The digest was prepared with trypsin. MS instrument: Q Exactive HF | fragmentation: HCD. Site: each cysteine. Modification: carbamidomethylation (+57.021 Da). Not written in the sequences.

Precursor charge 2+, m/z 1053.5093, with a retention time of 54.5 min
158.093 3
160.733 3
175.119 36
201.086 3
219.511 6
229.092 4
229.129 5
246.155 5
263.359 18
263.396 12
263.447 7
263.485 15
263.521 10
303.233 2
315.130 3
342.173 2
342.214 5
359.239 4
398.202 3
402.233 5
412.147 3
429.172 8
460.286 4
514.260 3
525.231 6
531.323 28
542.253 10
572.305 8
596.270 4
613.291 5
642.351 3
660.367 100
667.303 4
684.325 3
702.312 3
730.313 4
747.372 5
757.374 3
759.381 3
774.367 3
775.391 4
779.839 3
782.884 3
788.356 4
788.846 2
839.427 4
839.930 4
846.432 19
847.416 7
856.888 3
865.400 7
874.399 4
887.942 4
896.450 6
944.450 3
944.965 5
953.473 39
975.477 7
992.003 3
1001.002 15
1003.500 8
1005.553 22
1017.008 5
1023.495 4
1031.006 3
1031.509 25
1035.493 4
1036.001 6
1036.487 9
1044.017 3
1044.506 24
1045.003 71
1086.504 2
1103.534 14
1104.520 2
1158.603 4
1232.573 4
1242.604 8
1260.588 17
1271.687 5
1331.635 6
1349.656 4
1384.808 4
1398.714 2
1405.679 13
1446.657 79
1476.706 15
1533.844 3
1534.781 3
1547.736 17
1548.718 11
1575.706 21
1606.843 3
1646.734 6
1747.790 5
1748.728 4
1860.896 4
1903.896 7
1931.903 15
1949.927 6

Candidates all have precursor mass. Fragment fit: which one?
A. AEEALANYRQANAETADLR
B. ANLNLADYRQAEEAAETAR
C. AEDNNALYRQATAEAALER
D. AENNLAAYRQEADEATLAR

Answer: D (AENNLAAYRQEADEATLAR). The b and y ion matches total 7 for A, 7 for B, 6 for C and 32 for D.

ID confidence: 0.99
Fragment ions: y1 175.12, y2 246.16, y3 359.24, y4 460.29, y5 531.32, y6 660.37, y7 775.39, y8 846.43, y9 975.48, y10 1103.53, y13++ 747.37, y14++ 782.88, y15++ 839.43, y16++ 896.45, y17++ 953.47, b2 201.09, b3 315.13, b4 429.17, b5 542.25, b6 613.29, b7 684.33, b9 1003.50, b11 1260.59, b12 1331.64, b13 1446.66, b14 1575.71, b14++ 788.36, b15 1646.73, b16 1747.79, b16++ 874.40, b17 1860.90, b18 1931.90, y1-NH3 158.09, y2-NH3 229.13, y3-NH3 342.21, y6-H2O 642.35, y7-H2O 757.37, y10-NH3 1086.50, y12-NH3 1405.68, y13-NH3 1476.71, y14-NH3 1547.74, y14-NH3++ 774.37, y16-NH3++ 887.94, y17-NH3++ 944.97, b4-NH3 412.15, b5-NH3 525.23, b6-NH3 596.27, b7-NH3 667.30, b11-H2O 1242.60, b14-NH3++ 779.84, b16-H2O++ 865.40, a5 514.26, prec-H2O++ 1044.51, prec-NH3++ 1045.00, internal NN 229.09, y15++ isotope 839.93